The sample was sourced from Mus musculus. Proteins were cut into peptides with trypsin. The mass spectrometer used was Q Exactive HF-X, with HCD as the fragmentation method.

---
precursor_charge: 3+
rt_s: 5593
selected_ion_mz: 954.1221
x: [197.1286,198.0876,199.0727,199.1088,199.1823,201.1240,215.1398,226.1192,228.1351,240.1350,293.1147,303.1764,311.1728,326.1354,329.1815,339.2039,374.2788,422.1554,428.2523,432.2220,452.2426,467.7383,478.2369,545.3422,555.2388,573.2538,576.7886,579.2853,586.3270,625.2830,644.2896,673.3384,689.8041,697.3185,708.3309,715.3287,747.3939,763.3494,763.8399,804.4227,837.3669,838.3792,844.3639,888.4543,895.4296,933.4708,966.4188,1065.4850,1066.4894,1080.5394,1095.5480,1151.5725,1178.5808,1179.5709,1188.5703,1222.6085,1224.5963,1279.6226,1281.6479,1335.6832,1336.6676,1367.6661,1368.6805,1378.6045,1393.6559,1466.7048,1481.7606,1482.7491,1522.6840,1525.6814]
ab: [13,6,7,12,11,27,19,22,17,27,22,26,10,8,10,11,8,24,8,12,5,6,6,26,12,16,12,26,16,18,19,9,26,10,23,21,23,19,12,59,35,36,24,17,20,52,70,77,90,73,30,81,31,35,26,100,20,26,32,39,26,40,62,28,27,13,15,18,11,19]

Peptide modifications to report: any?
No, nothing to report.

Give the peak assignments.
y3 374.2788, y5 545.3422, y7 747.3939, y8 804.4227, y9 933.4708, y10 1080.5394, y11 1151.5725, y12 1222.6085, y13 1335.6832, y14 1482.7491, b5 573.2538, b6 644.2896, b7 715.3287, b8 844.3639, b11^2 625.2830, b12 1378.6045, b12^2 689.8041, b13 1525.6814, b13^2 763.3494, b5-H2O 555.2388, b7-H2O 697.3185, int(EKA-H2O) 311.1728, int(EKA) 329.1815, int(YEE) 422.1554

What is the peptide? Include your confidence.
EDEKAAAEIYEEFLAAFEGSDGNKVK (prob. 0.99)

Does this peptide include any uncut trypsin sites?
Missed cleavages: 2; C-terminal to K4 and K24.

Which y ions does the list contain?
y3, y5, y7, y8, y9, y10, y11, y12, y13 and y14.